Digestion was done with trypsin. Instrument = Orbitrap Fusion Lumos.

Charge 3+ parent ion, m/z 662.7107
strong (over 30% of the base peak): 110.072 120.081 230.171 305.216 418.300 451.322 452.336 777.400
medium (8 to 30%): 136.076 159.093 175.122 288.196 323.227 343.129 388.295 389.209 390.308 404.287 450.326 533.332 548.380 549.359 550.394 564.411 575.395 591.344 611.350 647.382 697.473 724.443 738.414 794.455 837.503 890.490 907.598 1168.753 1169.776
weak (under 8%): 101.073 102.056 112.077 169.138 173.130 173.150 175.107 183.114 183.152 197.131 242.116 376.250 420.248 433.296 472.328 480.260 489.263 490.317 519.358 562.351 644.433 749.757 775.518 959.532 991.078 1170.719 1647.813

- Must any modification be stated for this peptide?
  Yes - a TMTpro tag on the N-terminus, carbamidomethylation on C11 and a TMTpro tag on K12.

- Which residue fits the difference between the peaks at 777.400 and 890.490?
  gap=113.090; residue=leucine or isoleucine (L/I); residue mass=113.084

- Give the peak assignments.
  {"451.322": "y1+ +K[+304.2071]", "611.350": "y2+ +C[+57.0215]", "724.443": "y3+ +L", "837.503": "y4+ +L", "533.332": "b2+ +[+304.2071]-EV", "777.400": "b4+ +ED", "890.490": "b5+ +L", "102.056": "immonium E", "305.216": "cleaved tag"}

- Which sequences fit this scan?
  [+304.2071]-EVEDLSATLLC[+57.0215]K[+304.2071] 0.98

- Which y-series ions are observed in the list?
  y1, y2, y3 and y4.

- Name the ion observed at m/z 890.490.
  The signal at m/z 890.490 is annotated b5+: the first 5 residues (EVEDL), charge 1+.

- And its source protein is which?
  Myomegalin (Pde4dip, Q80YT7), residues 593 to 604.